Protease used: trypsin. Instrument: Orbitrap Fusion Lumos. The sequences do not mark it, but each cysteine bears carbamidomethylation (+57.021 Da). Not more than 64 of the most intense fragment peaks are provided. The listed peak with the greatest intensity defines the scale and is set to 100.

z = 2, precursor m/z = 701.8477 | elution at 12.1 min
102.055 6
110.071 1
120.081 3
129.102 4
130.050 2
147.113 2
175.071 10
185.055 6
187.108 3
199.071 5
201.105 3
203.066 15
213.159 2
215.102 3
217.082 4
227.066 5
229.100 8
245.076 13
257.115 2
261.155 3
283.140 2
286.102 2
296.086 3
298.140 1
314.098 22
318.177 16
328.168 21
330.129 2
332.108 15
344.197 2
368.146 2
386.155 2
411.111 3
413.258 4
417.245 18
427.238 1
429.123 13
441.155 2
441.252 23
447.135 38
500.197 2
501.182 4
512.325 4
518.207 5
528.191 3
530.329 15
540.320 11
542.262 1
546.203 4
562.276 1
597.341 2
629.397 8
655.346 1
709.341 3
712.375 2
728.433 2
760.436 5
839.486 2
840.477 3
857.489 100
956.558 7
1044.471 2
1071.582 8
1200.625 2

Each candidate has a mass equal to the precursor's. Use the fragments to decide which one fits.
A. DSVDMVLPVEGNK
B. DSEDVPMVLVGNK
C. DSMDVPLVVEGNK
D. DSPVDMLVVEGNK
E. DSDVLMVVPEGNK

B
Counting the matched b and y ions gives 5 for A, 15 for B, 5 for C, 5 for D and 5 for E.

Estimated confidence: 99%
Fragment ions: imm E = 102.055 | y1-H2O = 129.102 | y1 = 147.113 | a2 = 175.071 | b2-H2O = 185.055 | int. DV-CO = 187.108 | int. SE-H2O = 199.071 | int. PM-CO = 201.105 | b2 = 203.066 | int. VL = 213.159 | int. DV = 215.102 | int. SE = 217.082 | int. ED-H2O = 227.066 | int. PM = 229.100 | int. ED = 245.076 | y2 = 261.155 | b3-H2O = 314.098 | y3 = 318.177 | int. VPM = 328.168 | b3 = 332.108 | int. MVL = 344.197 | y4 = 417.245 | int. VPMV = 427.238 | b4-H2O = 429.123 | int. PMVL = 441.252 | b4 = 447.135 | a5 = 518.207 | b5-H2O = 528.191 | y5 = 530.329 | int. PMVLV = 540.320 | b5 = 546.203 | int. PMVLVG = 597.341 | y6 = 629.397 | y7 = 760.436 | y8 = 857.489 | y9 = 956.558 | y10 = 1071.582 | y11 = 1200.625